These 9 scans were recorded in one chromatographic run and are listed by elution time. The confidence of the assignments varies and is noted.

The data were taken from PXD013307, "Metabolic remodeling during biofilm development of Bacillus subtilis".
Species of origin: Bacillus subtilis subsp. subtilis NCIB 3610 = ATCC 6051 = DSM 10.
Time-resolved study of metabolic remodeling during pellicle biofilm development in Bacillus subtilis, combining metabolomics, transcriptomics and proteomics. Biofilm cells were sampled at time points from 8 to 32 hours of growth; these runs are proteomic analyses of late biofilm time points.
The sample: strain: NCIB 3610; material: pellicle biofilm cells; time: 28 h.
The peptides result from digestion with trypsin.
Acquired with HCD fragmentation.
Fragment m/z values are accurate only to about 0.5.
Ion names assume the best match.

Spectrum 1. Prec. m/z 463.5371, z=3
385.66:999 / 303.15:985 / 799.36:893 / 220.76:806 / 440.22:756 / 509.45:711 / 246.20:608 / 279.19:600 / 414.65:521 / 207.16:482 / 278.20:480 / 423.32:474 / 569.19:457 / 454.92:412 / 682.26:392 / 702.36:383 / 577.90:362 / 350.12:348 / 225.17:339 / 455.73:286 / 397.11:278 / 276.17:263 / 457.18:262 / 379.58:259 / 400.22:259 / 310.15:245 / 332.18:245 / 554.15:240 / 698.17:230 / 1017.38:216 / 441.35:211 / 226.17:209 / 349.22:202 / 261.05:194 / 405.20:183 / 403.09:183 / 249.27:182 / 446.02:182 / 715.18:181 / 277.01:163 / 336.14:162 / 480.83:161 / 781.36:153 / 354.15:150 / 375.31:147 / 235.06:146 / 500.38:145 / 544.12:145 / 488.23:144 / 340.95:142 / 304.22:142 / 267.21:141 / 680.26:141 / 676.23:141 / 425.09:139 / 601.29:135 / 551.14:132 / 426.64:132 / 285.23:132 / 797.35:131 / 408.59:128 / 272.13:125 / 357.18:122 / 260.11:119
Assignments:
ion	m/z
y2 +AR	246.20
y3 +G	303.15
y4 +H	440.22
y4++	220.76
y5 +E	569.19
y6 +E	698.17
y6++	350.12
y7++ +F	423.32
y8++ +D	480.83
y9 +G	1017.38
y9++	509.45
y10++ +H	577.90
y10+++	385.66
b2 +FS	235.06
b5 +HGD	544.12
b3-H2O	354.15
a2	207.16
y5++ or y3-H2O	285.23
y4 isotope	441.35
Proposed sequence: FSHGDFEEHGAR
Assignment confidence: 0.99
Monoisotopic mass: 1387.5905 Da
Matched intensity: 44%
Source protein: Pyruvate kinase (pyk, P80885)
Location: 35-46
Neutral mass: 1387.589 Da

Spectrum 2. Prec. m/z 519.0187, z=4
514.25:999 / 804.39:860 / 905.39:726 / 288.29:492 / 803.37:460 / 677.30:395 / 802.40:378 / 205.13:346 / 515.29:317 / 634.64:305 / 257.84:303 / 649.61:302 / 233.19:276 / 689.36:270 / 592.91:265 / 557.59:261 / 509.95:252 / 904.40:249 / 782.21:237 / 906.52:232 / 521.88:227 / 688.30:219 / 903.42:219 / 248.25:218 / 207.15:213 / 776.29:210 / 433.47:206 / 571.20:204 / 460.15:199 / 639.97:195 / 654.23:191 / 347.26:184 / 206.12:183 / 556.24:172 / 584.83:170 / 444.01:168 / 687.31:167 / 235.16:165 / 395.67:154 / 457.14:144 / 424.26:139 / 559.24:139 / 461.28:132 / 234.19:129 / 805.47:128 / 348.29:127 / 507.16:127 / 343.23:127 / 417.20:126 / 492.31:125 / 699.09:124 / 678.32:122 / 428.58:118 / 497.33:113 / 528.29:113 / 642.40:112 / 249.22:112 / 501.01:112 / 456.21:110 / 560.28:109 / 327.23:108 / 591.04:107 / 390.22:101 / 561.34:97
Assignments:
ion	m/z
y2 +IR	288.29
y3 +E	417.20
y4 +P	514.25
y4++	257.84
y5 +Y	677.30
y6 +V	776.29
y7 +E	905.39
y10++ +PQH	634.64
b12++	584.83
b13++ +E	649.61
b14++ +V	699.09
y8++ or y13+++	521.88
b10 or y16++	903.42
y4 isotope	515.29
y5 isotope	678.32
y7 isotope	906.52
Proposed sequence: LAT(-18.01)SGVSAHPQHEVYPEIR
Assignment confidence: 0.45
Next best: LATS(-18.01)GVSAHPQHEVYPEIR (prob. 0.30); LATSGVS(-18.01)AHPQHEVYPEIR (prob. 0.10)
The fragments leave the site open.
Source protein: Transcriptional regulatory protein DegU (degU, P13800)
Location: 142-160
Neutral mass: 2072.046 Da

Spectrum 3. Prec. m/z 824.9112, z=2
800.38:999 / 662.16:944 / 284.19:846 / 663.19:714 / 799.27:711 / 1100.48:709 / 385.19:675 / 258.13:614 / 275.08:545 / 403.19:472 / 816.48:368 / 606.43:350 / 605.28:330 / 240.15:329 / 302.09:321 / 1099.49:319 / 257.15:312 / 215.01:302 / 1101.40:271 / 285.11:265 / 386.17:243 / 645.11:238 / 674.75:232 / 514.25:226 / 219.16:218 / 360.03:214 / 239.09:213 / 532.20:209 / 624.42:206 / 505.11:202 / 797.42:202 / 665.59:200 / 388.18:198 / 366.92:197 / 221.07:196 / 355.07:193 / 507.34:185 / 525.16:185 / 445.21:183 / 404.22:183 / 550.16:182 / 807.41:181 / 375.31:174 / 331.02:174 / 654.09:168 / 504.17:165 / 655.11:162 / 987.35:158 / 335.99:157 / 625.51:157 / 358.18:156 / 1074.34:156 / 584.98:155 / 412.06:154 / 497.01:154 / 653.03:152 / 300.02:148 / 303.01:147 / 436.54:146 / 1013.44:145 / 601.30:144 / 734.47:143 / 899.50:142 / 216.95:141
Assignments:
ion	m/z
y2 +QK	275.08
y3 +L	388.18
y4 +G	445.21
y5 +C(+57.02)	605.28
y6 +G	662.16
y7 +H	799.27
y10 +SNV	1099.49
b3 +TSL	302.09
b4 +T	403.19
b9	987.35
y2-H2O	257.15
b4-H2O	385.19
b5-H2O	532.20
b5 or y10++	550.16
b4-H2O isotope	386.17
b4 isotope	404.22
Proposed sequence: TSLTFSNVHGC(+57.02)GLQK
Assignment confidence: 0.99
Monoisotopic mass: 1647.8039 Da
Matched intensity: 33%
Source protein: Nitrogen regulatory PII-like protein (nrgB, Q07428)
Location: 30-44
Neutral mass: 1647.808 Da

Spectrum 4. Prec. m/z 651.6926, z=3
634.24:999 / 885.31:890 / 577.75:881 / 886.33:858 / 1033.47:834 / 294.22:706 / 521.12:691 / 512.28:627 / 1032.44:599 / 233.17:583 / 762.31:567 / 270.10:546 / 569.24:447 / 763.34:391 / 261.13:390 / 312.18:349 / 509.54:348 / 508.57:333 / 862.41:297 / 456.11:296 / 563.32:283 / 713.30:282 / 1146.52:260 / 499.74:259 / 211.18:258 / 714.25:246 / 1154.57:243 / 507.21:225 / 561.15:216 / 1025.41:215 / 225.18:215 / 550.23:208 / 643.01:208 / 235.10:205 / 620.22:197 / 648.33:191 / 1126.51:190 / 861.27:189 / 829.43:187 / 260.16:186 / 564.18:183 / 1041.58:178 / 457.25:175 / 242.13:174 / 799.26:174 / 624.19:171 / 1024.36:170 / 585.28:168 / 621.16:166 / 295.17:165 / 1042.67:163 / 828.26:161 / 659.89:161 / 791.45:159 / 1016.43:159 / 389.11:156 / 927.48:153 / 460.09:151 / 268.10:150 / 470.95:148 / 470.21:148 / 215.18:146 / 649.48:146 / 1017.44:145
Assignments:
ion	m/z
b2 +QL	242.13
b11++	634.24
b15++	861.27
y2-NH3	215.18
b2-NH3	225.18
y9++ or b9++	521.12
y10++ or b10++	577.75
y7 or b7	799.26
Proposed sequence: QLTGENRLKILMEGHGR picked at isotope +1
Assignment confidence: 0.30
Next best: QLTGEN(+0.98)RLKILMEGHGR (prob. 0.10)
Deamidation and a 13C precursor both add about 1 Da.
Neutral mass: 1952.056 Da (M+1 peak)

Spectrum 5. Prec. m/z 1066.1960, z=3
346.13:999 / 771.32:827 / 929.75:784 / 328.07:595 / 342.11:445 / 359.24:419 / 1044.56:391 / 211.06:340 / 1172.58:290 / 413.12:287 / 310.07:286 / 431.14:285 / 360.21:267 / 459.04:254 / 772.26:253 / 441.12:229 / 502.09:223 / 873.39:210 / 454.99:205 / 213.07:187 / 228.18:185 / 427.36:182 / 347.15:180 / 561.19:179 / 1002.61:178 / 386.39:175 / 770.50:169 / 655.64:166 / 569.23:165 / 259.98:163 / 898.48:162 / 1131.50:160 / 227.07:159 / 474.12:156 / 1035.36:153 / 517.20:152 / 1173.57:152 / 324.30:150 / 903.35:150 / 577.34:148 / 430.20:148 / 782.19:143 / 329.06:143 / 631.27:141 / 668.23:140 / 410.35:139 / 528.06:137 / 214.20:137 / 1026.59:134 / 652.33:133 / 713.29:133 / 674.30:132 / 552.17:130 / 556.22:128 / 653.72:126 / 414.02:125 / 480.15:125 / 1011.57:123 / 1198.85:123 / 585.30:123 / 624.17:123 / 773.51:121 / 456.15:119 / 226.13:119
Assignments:
ion	m/z
y3 +ALR	359.24
y4 +D	474.12
y5 +S	561.19
y6 +L	674.30
y7 +P	771.32
y7++	386.39
y9 +GT	929.75
y10 +D	1044.56
y11 +Q	1172.58
y19++	1035.36
y22++ +LNV	1198.85
b3 +ETD	346.13
b4 +L	459.04
b5 +P	556.22
b2-H2O	213.07
b3-H2O	328.07
b4-H2O	441.12
y10-H2O or y19-H2O++	1026.59
y7 isotope	772.26
y11 isotope	1173.57
Proposed sequence: ETDLPIMLNVSM(+15.99)HEQGVLQDGTPLSDALR picked at isotope +1
Assignment confidence: 0.80
Neutral mass: 3195.566 Da (M+1 peak)

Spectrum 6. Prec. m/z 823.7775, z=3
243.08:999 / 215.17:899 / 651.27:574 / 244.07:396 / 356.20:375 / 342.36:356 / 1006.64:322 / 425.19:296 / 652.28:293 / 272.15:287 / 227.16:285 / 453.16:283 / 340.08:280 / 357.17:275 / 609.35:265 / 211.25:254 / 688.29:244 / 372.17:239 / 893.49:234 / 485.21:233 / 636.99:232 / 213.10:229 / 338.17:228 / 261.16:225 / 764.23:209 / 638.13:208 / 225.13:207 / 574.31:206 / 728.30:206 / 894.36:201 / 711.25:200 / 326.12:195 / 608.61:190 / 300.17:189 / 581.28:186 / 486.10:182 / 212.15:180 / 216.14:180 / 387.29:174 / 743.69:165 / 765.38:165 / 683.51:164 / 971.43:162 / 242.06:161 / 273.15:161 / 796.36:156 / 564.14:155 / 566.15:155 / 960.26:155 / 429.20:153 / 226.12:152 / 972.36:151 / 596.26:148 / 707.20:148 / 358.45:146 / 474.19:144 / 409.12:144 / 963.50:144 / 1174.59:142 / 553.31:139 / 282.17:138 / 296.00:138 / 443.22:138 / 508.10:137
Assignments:
ion	m/z
y3 +HIR	425.19
y3++	213.10
y5 +PE	651.27
y7 +EL	893.49
y8 +I	1006.64
y10++ +PI	609.35
b2 +EI	243.08
b3 +I	356.20
b4 +E	485.21
b10++	553.31
b3-H2O	338.17
a2	215.17
y5 isotope	652.28
Proposed sequence: EIIELADSYAFPIIELPEHIR picked at isotope +1
Assignment confidence: 0.90
Monoisotopic mass: 2467.2999 Da
Matched intensity: 34%
Source protein: Purine catabolism regulatory protein (pucR, O32138)
Location: 92-112
Neutral mass: 2468.311 Da (M+1 peak)

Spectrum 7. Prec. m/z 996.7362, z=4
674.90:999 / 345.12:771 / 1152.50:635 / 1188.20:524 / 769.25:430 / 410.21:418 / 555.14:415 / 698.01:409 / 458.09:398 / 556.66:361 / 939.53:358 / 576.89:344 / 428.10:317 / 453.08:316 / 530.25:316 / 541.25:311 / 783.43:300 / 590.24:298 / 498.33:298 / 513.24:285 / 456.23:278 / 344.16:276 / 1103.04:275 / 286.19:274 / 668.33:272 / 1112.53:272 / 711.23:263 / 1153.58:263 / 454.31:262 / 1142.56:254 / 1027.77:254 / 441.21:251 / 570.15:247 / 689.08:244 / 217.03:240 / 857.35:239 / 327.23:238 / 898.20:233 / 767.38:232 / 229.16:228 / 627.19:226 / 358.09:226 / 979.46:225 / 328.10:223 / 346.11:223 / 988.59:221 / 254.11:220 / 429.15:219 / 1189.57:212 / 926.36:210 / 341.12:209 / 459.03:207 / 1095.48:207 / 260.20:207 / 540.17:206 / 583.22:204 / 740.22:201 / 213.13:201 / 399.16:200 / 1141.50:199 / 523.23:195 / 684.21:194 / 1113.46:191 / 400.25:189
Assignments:
ion	m/z
y2 +LK	260.20
y6	769.25
y9 +NEE	1141.50
b2 +SE	217.03
b3 +Q	345.12
b4 +L	458.09
b5 +P	555.14
b7 +GV	711.23
y7 or b17-H2O++	898.20
Proposed sequence: SEQLPGVAEEFLETDAPVFWAQQGLVNEEAYQM(+15.99)LK picked at isotope +1
Assignment confidence: 0.85
Monoisotopic mass: 3981.8983 Da
Matched intensity: 17%
Source protein: Uncharacterized protein YneT (yneT, Q45065)
Location: 81-115
Neutral mass: 3982.916 Da (M+1 peak)

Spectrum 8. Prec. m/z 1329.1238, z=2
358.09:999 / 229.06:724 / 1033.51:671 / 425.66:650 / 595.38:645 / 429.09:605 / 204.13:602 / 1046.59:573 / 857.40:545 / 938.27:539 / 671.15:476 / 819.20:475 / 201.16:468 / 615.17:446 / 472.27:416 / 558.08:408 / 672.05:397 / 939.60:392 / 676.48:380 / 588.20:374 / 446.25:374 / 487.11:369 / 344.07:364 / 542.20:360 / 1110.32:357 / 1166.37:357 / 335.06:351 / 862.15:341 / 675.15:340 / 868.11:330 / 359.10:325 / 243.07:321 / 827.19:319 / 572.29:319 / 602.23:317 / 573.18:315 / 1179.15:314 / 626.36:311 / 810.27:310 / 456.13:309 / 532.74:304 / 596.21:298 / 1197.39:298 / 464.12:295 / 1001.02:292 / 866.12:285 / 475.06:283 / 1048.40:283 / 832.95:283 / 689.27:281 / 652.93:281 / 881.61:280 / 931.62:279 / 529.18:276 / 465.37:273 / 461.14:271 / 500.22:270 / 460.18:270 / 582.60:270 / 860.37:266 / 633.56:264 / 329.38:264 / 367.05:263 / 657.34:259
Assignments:
ion	m/z
y2 +GK	204.13
y3 +M	335.06
y4 +E	464.12
y5 +M	595.38
y8 +LET	938.27
y10 +EV	1166.37
b2 +VE	229.06
b3 +E	358.09
b5 +IA	542.20
b6 +E	671.15
b8 +FL	931.62
b9 +D	1046.59
a2	201.16
b3 isotope	359.10
y5 isotope	596.21
Proposed sequence: VEEIAEFLDVSEEEVLETMEMGK picked at isotope +1
Assignment confidence: 0.99
Monoisotopic mass: 2655.2183 Da
Matched intensity: 30%
Source protein: RNA polymerase sigma-B factor (sigB, P06574)
Location: 135-157
Neutral mass: 2656.233 Da (M+1 peak)

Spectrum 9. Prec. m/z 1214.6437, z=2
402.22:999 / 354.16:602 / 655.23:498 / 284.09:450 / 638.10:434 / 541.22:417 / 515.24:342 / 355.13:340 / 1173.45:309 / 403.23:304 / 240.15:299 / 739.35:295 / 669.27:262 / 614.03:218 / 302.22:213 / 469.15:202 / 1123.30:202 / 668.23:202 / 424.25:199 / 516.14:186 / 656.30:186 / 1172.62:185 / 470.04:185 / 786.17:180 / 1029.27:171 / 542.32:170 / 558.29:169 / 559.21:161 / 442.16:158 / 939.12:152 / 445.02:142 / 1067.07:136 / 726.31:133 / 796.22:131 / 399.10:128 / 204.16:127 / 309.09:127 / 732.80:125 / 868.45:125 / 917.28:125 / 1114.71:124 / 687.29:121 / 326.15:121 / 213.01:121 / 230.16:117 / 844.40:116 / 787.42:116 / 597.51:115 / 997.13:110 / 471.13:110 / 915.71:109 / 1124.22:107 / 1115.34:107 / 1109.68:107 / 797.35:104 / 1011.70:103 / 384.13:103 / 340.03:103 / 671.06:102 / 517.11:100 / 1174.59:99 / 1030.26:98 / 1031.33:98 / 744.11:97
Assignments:
ion	m/z
y2 +GK	204.16
y4 +PT	402.22
y5 +L	515.24
y8 +TEV	844.40
y11 +NTL	1172.62
b5	558.29
b6 +E	687.29
b7 +V	786.17
y4-H2O	384.13
y7-NH3	726.31
b5-NH3	541.22
b6-H2O	669.27
y4 isotope	403.23
b5-NH3 isotope	542.32
Proposed sequence: LITN(+0.98)DEVEDILNTLTEVLPTGK
Assignment confidence: 0.50
Neutral mass: 2427.273 Da